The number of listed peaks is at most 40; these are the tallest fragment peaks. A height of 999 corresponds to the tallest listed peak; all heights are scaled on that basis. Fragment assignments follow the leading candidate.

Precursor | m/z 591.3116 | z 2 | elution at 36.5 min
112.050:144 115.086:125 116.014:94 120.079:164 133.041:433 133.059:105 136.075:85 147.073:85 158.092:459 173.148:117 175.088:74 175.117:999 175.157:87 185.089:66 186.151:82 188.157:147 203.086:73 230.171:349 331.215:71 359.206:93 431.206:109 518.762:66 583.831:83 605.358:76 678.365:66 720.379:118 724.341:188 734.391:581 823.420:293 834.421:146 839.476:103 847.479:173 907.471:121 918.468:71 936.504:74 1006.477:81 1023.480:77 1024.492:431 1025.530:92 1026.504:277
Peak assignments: {"175.117": "y1+", "724.341": "y5+", "823.420": "y6+", "359.206": "b1+", "605.358": "b3+", "734.391": "b4+", "847.479": "b5+", "158.092": "y1-NH3+", "431.206": "y3-NH3+", "331.215": "a1+", "120.079": "imm F", "133.041": "imm C(cam)", "230.171": "tag ion"}
Peptide: (tmt)-EVFELC(cam)R
Estimated probability: 0.95
PTMs: a TMT 6/10/11-plex tag on the N-terminus and carbamidomethylation on C6 | Calculated mass: 1180.6113 Da | Precursor mass error: -2.3 ppm | Bonds covered: 6 of 6 | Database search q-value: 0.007 | Protein: Uncharacterized protein (HaLaN_28858, A0A6A0ABI3) | Observed mass: 1180.609 Da | Order not shown by the fragments: none

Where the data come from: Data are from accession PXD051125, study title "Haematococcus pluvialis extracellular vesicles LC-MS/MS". The sample: organism: Haematococcus pluvialis; material: extracellular vesicles from culture medium; treatment: high light (350 µmol/m2/s) and sodium acetate (45 mM) stress; extract: exosome protein extraction kit, tryptic peptides; method: TMT labelling, HPLC fractionation, LC-MS/MS. Protease for the digest: trypsin.